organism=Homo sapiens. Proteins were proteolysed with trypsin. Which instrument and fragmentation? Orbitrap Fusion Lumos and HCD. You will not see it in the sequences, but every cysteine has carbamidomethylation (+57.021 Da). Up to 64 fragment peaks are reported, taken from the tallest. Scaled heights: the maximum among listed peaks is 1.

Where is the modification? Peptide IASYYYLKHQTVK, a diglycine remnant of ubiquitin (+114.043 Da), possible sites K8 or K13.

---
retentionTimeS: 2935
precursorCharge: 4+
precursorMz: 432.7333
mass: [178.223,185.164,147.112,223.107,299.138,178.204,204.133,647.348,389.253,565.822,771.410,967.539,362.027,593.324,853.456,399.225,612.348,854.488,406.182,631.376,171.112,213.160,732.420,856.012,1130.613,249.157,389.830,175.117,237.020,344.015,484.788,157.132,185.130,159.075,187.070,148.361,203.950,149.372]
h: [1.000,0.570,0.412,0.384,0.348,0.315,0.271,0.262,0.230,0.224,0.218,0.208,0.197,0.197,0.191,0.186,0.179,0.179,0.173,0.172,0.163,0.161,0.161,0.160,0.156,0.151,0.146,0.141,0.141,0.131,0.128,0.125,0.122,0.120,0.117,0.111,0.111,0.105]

K8 is the site: IASYYYLK[GG]HQTVK. The ions y1 at 147.112 and y5 at 612.348 fit K8 and not K13.

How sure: 99%
Peak assignments:
y1	147.112
a2	157.132
b2	185.130
y8^2	565.822
y5	612.348
y9^2	647.348
y6	854.488
y8	1130.613